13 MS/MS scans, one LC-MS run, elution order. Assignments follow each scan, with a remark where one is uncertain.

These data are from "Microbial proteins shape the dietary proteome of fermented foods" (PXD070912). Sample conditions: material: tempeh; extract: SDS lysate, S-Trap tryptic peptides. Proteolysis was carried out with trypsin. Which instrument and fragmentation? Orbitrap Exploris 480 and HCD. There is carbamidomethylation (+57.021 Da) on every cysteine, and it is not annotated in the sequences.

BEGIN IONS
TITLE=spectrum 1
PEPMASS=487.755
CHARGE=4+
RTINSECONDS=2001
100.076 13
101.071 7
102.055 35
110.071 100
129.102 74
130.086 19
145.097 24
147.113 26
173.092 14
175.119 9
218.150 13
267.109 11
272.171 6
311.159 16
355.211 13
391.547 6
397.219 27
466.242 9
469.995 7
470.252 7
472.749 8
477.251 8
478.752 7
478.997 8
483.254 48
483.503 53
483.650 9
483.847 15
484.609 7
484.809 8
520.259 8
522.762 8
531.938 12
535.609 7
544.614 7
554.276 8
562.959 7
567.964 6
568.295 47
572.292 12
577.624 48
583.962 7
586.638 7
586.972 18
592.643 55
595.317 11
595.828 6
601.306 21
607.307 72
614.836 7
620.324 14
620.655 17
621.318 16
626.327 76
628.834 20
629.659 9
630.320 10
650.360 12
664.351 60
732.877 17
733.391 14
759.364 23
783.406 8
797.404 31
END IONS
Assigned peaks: y1 +K 147.113, y2 +A 218.150, y3 +H 355.211, y5^2+ +HE 311.159, y10^3+ 397.219, y15^3+ 592.643, y16^3+ +T 626.327, y16^4+ 469.995, b2 +AT 173.092, b6 630.320, b7 +E 759.364, b9^2+ +ER 522.762, b10^2+ +V 572.292, b11^2+ +I 628.834, b12^2+ +A 664.351, b13^2+ +H 732.877, b14^2+ +E 797.404, b14^3+ 531.938, b15^3+ +H 577.624, b16^3+ +A 601.306, y1-H2O 129.102, y1-NH3 130.086, y4-H2O 466.242, b11-NH3^2+ 620.324, a2 145.097, precursor-NH3^4+ 483.503, internal HE 267.109, E immonium 102.055, H immonium 110.071
Best candidate: ATARTEEERVIAHEHAK [99%]
Formula: C81H134N28O28
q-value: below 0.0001

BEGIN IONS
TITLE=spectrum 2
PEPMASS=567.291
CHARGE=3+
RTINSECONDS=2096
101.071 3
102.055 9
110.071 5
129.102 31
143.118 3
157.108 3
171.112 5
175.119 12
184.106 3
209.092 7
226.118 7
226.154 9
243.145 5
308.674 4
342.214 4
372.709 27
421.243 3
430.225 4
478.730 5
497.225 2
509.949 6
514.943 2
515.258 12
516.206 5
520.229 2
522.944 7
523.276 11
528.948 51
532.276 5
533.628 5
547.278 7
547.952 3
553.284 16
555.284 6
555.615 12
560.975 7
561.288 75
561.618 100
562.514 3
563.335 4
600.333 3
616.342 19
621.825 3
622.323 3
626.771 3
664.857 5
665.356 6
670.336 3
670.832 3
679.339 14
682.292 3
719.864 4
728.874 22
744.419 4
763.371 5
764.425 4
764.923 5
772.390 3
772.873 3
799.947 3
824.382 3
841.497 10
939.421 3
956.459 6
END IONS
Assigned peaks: y1 +R 175.119, y7 744.419, y7^2+ 372.709, y8^2+ +D 430.225, y13^2+ 679.339, y15^3+ +AR 528.948, b9 956.459, b9^2+ 478.730, b15^2+ 763.371, y1-H2O 157.108, y13-H2O^2+ 670.336, y13-NH3^2+ 670.832, b9-NH3 939.421, precursor-H2O^3+ 561.288, precursor-NH3^3+ 561.618, E immonium 102.055
Best candidate: DAREAAARDAREAAAR [90%]
Formula: C66H114N28O25
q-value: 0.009

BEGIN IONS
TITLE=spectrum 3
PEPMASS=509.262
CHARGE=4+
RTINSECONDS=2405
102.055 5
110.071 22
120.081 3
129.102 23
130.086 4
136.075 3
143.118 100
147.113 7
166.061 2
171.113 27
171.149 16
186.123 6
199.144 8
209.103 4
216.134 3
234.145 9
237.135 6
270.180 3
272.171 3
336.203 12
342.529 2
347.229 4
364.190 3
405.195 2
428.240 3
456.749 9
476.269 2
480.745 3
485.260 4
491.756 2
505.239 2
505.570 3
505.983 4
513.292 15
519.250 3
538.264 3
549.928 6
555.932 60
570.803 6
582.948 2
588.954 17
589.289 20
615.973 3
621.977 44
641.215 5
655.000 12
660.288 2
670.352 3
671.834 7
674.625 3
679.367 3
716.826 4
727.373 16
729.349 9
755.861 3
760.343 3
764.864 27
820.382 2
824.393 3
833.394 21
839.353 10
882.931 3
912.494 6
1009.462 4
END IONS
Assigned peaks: y1 +K 147.113, y2 +S 234.145, y3 +L 347.229, y4 +E 476.269, y6 +GH 670.352, y7 +G 727.373, y7^2+ 364.190, y8^2+ +K 428.240, y9 +G 912.494, y9^2+ 456.749, y10^2+ +L 513.292, y10^3+ 342.529, y11^2+ +D 570.803, y13^2+ +SD 671.834, y14^2+ +D 729.349, y15^2+ +A 764.864, y16^2+ +H 833.394, y16^3+ 555.932, y17^2+ +V 882.931, y17^3+ 588.954, y18^3+ +V 621.977, y19^3+ +V 655.000, b2 +AV 171.113, b3 +V 270.180, b10 1009.462, y1-H2O 129.102, y1-NH3 130.086, y2-H2O 216.134, y15-H2O^2+ 755.861, y16-H2O^2+ 824.393, a2 143.118, internal VV-CO 171.149, internal GK 186.123, internal VV 199.144, internal HA 209.103, internal VH 237.135, internal VVH 336.203, E immonium 102.055, H immonium 110.071, y17^3+ M+1 589.289
Best candidate: AVVVHADSDDLGKGGHELSK [99%]
Formula: C86H140N26O31
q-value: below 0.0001

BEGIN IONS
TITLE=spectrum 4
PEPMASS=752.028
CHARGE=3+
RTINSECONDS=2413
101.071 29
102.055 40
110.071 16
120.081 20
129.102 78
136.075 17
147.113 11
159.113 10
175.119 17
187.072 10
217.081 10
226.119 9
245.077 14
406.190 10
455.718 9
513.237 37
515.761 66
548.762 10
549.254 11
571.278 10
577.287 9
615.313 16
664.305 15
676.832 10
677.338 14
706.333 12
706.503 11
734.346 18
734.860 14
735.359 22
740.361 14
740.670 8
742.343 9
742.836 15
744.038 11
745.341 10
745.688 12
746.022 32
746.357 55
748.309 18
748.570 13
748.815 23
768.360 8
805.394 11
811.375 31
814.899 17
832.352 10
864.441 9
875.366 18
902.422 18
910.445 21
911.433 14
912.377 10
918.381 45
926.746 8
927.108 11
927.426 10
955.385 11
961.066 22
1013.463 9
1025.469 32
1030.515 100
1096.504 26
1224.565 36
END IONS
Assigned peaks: y1 +K 147.113, y5 549.254, y6 +K 677.338, y7 +Q 805.394, y9 +PQ 1030.515, y9^2+ 515.761, y11^2+ +AQ 615.313, b5 664.305, b6 +F 811.375, b6^2+ 406.190, b7 +V 910.445, b7^2+ 455.718, b8 +D 1025.469, b8^2+ 513.237, b9 +A 1096.504, b9^2+ 548.762, b10 +Q 1224.565, y1-H2O 129.102, y10-NH3^2+ 571.278, a1 101.071, precursor-H2O^3+ 746.022, precursor-NH3^3+ 746.357, internal DA 187.072, internal ES 217.081, internal QP 226.119, internal PQQKEE 740.361, E immonium 102.055, F immonium 120.081, Y immonium 136.075
Best candidate: QRESYFVDAQPQQKEEGSK [99%]
Formula: C96H148N28O35
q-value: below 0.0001

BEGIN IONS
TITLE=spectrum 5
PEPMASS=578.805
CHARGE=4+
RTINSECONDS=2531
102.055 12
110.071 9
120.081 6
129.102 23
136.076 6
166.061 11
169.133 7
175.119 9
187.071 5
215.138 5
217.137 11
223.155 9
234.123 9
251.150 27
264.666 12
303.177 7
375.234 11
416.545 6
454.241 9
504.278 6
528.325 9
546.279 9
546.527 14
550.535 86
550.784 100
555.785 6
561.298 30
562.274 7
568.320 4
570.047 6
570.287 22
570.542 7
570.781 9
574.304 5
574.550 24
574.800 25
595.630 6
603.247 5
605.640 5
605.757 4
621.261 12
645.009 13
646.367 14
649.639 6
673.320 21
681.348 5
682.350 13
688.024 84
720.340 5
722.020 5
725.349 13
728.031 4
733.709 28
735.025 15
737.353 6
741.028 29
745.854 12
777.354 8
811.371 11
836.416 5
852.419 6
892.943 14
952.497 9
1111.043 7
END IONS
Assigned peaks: y1 +R 175.119, y3 +AG 303.177, y5 +PK 528.325, y5^2+ 264.666, y8 +FYN 952.497, y17^3+ 645.009, y18^3+ +E 688.024, y19^3+ +H 733.709, y19^4+ 550.535, b2 +LH 251.150, b12^3+ 454.241, b15^2+ +FYN 892.943, b15^3+ 595.630, y12-H2O^2+ 682.350, a2 223.155, precursor-H2O^4+ 574.304, precursor-NH3^4+ 574.550, E immonium 102.055, H immonium 110.071, F immonium 120.081, Y immonium 136.076, y19^4+ M+1 550.784, precursor-NH3^4+ M+1 574.800
Best candidate: LHENIARPSRADFYNPKAGR [90%]
Formula: C101H158N34O29
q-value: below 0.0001

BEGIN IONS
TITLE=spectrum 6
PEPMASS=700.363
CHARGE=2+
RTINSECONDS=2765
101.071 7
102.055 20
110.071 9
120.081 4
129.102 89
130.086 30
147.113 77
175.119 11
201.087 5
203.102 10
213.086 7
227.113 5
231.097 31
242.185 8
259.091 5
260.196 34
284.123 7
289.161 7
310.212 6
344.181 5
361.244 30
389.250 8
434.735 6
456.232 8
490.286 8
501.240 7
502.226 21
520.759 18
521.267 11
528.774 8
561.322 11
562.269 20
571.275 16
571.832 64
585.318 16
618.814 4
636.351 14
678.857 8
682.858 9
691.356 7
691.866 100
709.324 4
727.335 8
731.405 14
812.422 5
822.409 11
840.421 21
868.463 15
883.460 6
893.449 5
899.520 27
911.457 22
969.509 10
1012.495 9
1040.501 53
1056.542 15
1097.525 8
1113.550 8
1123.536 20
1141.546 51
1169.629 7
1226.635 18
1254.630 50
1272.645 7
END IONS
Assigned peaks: y1 +R 175.119, y3 +TI 389.250, y6 +NID 731.405, y7 +H 868.463, y7^2+ 434.735, y8 +T 969.509, y9 +S 1056.542, y9^2+ 528.774, y10 +L 1169.629, y10^2+ 585.318, b2 +TE 231.097, b3 +L 344.181, b2-H2O 213.086, a2 203.102, precursor-H2O^2+ 691.356, E immonium 102.055, H immonium 110.071
Best candidate: TELSTHNIDTIR [99%]
Formula: C58H98N18O22
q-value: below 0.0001

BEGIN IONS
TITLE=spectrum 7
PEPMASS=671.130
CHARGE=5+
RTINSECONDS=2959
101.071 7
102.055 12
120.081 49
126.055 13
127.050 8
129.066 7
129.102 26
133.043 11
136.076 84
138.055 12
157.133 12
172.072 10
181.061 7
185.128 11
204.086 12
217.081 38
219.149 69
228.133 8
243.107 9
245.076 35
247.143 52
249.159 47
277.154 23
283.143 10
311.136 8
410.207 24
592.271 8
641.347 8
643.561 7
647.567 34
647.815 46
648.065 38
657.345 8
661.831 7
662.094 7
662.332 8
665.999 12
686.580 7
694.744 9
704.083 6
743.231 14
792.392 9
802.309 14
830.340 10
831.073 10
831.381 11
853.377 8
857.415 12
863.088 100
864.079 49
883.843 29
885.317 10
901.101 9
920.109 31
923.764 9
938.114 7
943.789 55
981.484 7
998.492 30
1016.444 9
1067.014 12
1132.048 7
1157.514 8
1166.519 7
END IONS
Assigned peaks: y6 641.347, y17^2+ 998.492, y17^3+ 665.999, y18^2+ +H 1067.014, y20^3+ +IE 792.392, y22^3+ +PD 863.088, y23^3+ +N 901.101, y24^3+ +G 920.109, y25^3+ +A 943.789, y26^3+ +L 981.484, b2 +VF 247.143, b3 +Y 410.207, y1-H2O 129.102, a2 219.149, internal AG 129.066, internal LA-CO 157.133, internal GN 172.072, internal LA 185.128, internal AGN 243.107, internal YL-CO 249.159, internal YL 277.154, internal PDIEH 592.271, Q immonium 101.071, E immonium 102.055, F immonium 120.081, Y immonium 136.076
Best candidate: VFYLAGNPDIEHPETMQQQQQQKSHGGRK [90%]
Formula: C144H223N45O46S
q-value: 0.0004

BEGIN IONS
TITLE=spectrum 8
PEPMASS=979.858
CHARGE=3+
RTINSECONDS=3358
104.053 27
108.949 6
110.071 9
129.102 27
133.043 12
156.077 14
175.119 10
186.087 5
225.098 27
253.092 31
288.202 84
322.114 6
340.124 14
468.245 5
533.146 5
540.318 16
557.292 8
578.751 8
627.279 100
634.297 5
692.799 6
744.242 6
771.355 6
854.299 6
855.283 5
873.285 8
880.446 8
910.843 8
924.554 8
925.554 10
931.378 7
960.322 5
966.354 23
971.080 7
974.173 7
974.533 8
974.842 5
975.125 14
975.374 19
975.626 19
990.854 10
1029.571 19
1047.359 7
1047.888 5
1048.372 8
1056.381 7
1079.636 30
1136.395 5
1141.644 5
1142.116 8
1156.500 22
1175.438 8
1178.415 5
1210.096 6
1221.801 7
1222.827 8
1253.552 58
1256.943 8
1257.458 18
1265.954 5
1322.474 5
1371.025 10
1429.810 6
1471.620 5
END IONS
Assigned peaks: y1 +R 175.119, y10 1079.636, y10^2+ 540.318, y20^2+ 1029.571, b6 557.292, b9 +VSH 880.446, b5-H2O 468.245, precursor-NH3^3+ 974.173, H immonium 110.071
Best candidate: (+42.01)-SGVSLAVSHPPASVGEQNVPQAGTKPKPR [60%]

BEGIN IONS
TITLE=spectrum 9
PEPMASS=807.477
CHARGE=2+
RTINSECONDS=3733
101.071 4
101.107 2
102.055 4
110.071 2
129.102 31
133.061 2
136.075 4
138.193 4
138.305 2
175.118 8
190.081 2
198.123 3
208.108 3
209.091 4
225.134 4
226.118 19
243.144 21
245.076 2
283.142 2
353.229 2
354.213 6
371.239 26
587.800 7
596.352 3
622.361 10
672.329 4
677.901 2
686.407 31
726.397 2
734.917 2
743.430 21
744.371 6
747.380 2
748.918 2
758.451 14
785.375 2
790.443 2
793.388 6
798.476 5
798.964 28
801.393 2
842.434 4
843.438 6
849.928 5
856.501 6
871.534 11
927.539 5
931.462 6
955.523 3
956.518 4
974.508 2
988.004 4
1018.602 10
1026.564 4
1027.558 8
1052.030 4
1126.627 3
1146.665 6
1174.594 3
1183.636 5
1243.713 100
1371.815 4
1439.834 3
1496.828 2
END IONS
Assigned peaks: y1 +R 175.118, y8 758.451, y9 +L 871.534, y10 +F 1018.602, y11 +Q 1146.665, y12 +P 1243.713, y12^2+ 622.361, y13 +K 1371.815, y13^2+ 686.407, b2 +KN 243.144, b3 +K 371.239, b5 +PQ 596.352, b7 +FL 856.501, b8 +A 927.539, b11 +GAA 1126.627, b14 +SLL 1439.834, y14-NH3^2+ 734.917, b2-H2O 225.134, b2-NH3 226.118, b3-H2O 353.229, b3-NH3 354.213, b6-NH3 726.397, a1 101.107, precursor-H2O^2+ 798.476, precursor-NH3^2+ 798.964, Q immonium 101.071
Best candidate: KNKPQFLAGAASLLR [99%]
Formula: C73H124N22O19
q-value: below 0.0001

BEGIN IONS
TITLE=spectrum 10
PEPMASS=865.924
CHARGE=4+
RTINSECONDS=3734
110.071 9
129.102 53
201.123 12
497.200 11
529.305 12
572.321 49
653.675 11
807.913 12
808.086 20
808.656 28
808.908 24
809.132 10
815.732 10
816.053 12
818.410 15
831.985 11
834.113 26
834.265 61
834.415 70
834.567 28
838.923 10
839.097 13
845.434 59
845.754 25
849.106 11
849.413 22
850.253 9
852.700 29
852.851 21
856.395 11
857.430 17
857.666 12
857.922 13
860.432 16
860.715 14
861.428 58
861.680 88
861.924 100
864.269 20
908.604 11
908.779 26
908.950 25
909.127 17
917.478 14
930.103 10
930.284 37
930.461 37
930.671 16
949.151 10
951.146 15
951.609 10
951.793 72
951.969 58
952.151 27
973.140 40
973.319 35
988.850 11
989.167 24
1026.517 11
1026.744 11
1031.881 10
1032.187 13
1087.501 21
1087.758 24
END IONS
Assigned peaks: y7 818.410, y8 +V 917.478, y27^3+ 951.146, y28^3+ +L 988.850, b4 497.200, b23^3+ 815.732, precursor-H2O^4+ 861.428, precursor-NH3^4+ 861.680, H immonium 110.071, precursor-NH3^4+ M+1 861.924
Best candidate: ETHELGAHFESLADKVTDHAAANVVGNKESQR [60%]

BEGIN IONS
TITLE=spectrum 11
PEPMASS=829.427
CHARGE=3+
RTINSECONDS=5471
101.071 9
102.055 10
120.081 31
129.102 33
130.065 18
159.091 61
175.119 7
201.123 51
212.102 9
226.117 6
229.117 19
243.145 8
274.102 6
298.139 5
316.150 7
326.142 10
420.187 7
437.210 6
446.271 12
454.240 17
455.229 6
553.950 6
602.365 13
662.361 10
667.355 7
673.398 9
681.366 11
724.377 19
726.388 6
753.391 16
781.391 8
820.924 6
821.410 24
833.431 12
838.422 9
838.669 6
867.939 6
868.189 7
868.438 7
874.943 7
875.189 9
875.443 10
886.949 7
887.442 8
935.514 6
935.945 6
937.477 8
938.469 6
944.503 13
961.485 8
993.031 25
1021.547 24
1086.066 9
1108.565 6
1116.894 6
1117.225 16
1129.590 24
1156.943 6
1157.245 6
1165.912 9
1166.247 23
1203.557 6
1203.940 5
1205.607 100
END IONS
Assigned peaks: y8 937.477, y17^2+ 944.503, y18^2+ +P 993.031, y19^2+ +G 1021.547, y20^2+ +E 1086.066, y20^3+ 724.377, y21^2+ +S 1129.590, y21^3+ 753.391, b2 +DI 229.117, b3 +S 316.150, y1-H2O 129.102, y17-H2O^2+ 935.514, b3-H2O 298.139, a2 201.123, internal SEG 274.102, E immonium 102.055, F immonium 120.081, W immonium 159.091
Best candidate: DISEGPPAIKLSGFHGTELGWFK [90%]
Formula: C116H172N28O33
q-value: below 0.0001

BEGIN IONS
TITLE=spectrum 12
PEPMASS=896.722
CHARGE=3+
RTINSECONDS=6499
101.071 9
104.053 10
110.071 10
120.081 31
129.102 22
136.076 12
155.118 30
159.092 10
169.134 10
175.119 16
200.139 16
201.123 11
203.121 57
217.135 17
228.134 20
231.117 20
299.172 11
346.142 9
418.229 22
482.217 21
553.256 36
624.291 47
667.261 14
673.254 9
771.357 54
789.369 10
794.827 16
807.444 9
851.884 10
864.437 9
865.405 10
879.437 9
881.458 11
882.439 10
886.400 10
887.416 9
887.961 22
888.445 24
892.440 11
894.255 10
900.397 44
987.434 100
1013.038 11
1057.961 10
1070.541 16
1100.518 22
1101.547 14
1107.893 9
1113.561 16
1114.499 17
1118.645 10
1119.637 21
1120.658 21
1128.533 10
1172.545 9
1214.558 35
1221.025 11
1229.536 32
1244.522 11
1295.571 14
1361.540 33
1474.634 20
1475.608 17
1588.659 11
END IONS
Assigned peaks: y1 +R 175.119, y3 +FC 482.217, y4 +A 553.256, y5 +A 624.291, y6 +F 771.357, y7 +E 900.397, y8 +S 987.434, y9 +L 1100.518, y10 +N 1214.558, y18^2+ 1057.961, y19^2+ +L 1114.499, y21^2+ +DD 1229.536, b2 +VM 231.117, b3 +D 346.142, b12 1361.540, b13 +I 1474.634, b14 +N 1588.659, b14^2+ 794.827, y21-NH3^2+ 1221.025, a2 203.121, internal IN-CO 200.139, internal LS 201.123, internal IN 228.134, M immonium 104.053, H immonium 110.071, F immonium 120.081
Best candidate: VMDDLDTDHDGFINLSEFAAFCR [90%]
Formula: C116H170N30O40S2
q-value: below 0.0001

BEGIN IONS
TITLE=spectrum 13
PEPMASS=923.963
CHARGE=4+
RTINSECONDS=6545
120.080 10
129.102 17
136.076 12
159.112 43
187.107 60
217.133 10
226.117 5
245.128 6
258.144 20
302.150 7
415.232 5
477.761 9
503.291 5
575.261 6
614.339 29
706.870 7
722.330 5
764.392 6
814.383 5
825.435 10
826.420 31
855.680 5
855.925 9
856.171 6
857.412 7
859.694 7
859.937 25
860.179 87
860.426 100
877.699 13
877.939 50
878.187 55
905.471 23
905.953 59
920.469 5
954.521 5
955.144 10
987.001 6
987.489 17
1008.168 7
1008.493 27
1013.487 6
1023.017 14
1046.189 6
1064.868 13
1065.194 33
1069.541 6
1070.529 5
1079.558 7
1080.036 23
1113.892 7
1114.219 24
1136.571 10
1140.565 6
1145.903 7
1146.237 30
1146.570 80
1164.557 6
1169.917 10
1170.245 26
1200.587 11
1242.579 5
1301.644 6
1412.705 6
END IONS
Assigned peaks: y5 614.339, y7 +PN 825.435, y16^2+ 905.471, y17^2+ +Y 987.001, y30^3+ 1145.903, b2 +SV 187.107, b3 +A 258.144, b29^3+ 1046.189, y19-H2O^2+ 1070.529, b8-H2O 814.383, a2 159.112, internal PFG 302.150, internal VAPF 415.232, internal PFGLC 575.261, internal PFGLCF 722.330, F immonium 120.080, Y immonium 136.076
Best candidate: SVAPFGLCFNSNKINAYPSVDLVMDKPNGPVWR [90%]
Formula: C167H254N44O47S2
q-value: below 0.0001